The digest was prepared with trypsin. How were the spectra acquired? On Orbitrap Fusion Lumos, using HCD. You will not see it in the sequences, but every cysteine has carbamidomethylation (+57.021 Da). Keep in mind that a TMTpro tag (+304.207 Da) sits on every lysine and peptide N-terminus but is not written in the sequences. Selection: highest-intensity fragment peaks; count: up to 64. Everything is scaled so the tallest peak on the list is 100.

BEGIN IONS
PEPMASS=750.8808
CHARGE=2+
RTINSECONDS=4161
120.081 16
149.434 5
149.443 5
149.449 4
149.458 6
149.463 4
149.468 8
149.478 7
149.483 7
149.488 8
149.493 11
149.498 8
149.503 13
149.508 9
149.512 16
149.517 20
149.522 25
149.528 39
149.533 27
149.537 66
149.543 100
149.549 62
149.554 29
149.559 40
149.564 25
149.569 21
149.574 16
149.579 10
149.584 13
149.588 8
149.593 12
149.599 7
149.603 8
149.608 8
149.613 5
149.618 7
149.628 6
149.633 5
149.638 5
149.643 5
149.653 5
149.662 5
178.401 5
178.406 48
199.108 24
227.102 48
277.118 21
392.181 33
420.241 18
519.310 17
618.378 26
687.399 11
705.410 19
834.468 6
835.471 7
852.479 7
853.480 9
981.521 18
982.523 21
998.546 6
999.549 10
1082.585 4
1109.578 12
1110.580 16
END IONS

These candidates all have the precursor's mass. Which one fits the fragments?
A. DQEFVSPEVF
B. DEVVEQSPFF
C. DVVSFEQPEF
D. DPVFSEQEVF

DVVSFEQPEF, labeled C. b and y ion matches: 1 for A, 1 for B, 8 for C and 1 for D.

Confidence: 0.99
Annotation:
  120.08 imm F
  277.12 y2-H2O
  392.18 y3
  420.24 b1
  519.31 b2
  618.38 b3
  687.40 b4-H2O
  705.41 b4
  834.47 b5-H2O
  852.48 b5
  981.52 b6
  982.52 b6 isotope
  1109.58 b7
  1110.58 b7 isotope